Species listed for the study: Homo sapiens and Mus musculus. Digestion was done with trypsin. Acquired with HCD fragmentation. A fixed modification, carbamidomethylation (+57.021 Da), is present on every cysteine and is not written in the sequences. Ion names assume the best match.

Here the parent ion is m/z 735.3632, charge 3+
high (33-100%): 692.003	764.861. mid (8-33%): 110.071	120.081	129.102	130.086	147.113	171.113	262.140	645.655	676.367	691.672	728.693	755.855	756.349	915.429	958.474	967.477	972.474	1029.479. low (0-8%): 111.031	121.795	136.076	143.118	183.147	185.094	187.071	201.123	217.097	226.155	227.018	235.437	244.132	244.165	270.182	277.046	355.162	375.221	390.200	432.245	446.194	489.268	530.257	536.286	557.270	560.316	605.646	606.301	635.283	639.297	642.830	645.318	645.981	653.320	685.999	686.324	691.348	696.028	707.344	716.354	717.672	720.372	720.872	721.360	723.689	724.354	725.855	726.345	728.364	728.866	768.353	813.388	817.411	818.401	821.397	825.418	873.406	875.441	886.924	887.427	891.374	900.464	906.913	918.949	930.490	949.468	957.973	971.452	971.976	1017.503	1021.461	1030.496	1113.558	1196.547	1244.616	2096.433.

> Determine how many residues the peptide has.
19 residues in total.

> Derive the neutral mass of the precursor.
The calculation (m/z − 1.00728) × 3 returns 2203.068 Da.

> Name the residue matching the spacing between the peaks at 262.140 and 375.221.
Gap 113.081: leucine or isoleucine (L/I), residue mass 113.084.

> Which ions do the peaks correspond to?
* 147.113 = y1 +K
* 262.140 = y2 +D
* 375.221 = y3 +L
* 432.245 = y4 +G
* 676.367 = y6 +PF
* 1196.547 = y10
* 642.830 = b11^2
* 707.344 = b12^2 +E
* 764.861 = b13^2 +D
* 813.388 = b14^2 +P
* 886.924 = b15^2 +F
* 915.429 = b16^2 +G
* 971.976 = b17^2 +L
* 1029.479 = b18^2 +D
* 129.102 = y1-H2O
* 130.086 = y1-NH3
* 244.132 = y2-H2O
* 755.855 = b13-H2O^2
* 756.349 = b13-NH3^2
* 906.913 = b16-NH3^2
* 143.118 = GL-CO internal
* 171.113 = GL internal
* 187.071 = EG internal
* 120.081 = Imm-F
* 887.427 = b15^2 M+1
* 972.474 = b17^2 M+1

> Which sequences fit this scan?
QRGREGPVQFEEDPFGLDK, 99%

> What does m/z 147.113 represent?
The peak at m/z 147.113 belongs to y1, i.e. the last residue (K), charge 1+.

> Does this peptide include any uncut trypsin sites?
2 missed: after R2 and R4.